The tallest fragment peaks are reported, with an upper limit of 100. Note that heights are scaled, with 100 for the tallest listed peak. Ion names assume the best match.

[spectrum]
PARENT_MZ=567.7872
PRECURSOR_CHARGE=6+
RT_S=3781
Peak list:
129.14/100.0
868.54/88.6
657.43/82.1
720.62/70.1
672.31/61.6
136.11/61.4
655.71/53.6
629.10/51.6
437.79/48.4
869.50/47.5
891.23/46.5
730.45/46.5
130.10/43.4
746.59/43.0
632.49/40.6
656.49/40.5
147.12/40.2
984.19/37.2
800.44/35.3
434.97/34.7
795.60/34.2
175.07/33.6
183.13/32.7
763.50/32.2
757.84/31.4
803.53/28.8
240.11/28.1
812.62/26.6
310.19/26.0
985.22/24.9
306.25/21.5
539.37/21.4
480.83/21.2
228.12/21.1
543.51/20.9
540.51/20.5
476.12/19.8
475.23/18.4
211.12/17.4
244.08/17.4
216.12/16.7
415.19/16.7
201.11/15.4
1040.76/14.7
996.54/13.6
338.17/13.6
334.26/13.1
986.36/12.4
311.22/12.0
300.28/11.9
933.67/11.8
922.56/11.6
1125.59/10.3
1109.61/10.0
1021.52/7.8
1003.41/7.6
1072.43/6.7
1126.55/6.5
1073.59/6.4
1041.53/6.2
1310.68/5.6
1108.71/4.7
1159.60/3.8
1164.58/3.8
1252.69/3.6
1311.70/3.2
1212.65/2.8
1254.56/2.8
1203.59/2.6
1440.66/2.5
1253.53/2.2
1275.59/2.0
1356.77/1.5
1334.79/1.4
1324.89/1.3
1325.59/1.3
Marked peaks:
m/z 129.14: y1-H2O
m/z 136.11: imm Y
m/z 147.12: y1
m/z 211.12: b2-NH3
m/z 228.12: b2
m/z 310.19: y2
m/z 434.97: y8++
m/z 672.31: y6
m/z 720.62: y13++
m/z 868.54: y8
m/z 869.50: y8 M+1
m/z 891.23: y16++
m/z 984.19: y17++
m/z 996.54: y9
m/z 1040.76: y18++
m/z 1072.43: b9
m/z 1125.59: y10
m/z 1126.55: y10 M+1
m/z 1203.59: b20++
m/z 1310.68: y12
m/z 1311.70: y12 M+1
Peptide: LNEQYEHASIHLWDLLEGKEKPVCGTTYK 0.99
Molecular formula: C153H233N39O47S | Monoisotopic mass: 3400.6762 Da | Mass error: +1.0 ppm | Explained intensity: 39% | Cleavages seen: 13 of 28 | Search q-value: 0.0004 | Taxon: Mus musculus | Measured neutral mass: 3400.680 Da | Order taken from the database: L1-N2, E3-S9, I10-H11, D14-L16, G18-K19, P22-V23, C24-T27

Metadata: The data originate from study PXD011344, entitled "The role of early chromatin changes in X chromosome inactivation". The specimen is from Mus musculus. Protease used: trypsin. Setup: Orbitrap Fusion, HCD. The fragment scans are low resolution (about ±0.5 m/z).